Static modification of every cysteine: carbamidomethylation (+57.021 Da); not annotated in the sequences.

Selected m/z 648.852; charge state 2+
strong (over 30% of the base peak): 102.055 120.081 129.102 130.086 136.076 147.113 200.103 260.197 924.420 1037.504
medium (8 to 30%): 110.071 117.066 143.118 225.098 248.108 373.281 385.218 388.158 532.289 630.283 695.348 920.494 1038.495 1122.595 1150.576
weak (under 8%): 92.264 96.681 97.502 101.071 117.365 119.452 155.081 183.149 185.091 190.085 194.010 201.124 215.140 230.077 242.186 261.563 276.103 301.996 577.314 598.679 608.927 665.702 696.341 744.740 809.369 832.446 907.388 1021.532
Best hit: RIDFYNDLLK
Confidence in the match: 99%
Other possibilities: none found
Modifications: none | Formula: C60H93N15O17 | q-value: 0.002 | Neutral mass: 1295.689 Da | Order not shown by the fragments: R1-D3, N6-D7
Fragment matches: 147.113 is y1+ +K, 260.197 is y2+ +L, 373.281 is y3+ +L, 385.218 is b3+ +RID, 532.289 is b4+ +F, 695.348 is b5+ +Y, 924.420 is b7+ +ND, 1037.504 is b8+ +L, 129.102 is y1-H2O+, 130.086 is y1-NH3+, 242.186 is y2-H2O+, 907.388 is b7-NH3+, 230.077 is int ND, 120.081 is imm(F), 136.076 is imm(Y)

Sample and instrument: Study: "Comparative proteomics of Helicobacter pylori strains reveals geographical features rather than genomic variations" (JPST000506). Experimental condition: organism: Helicobacter pylori. The enzyme used for digestion was trypsin.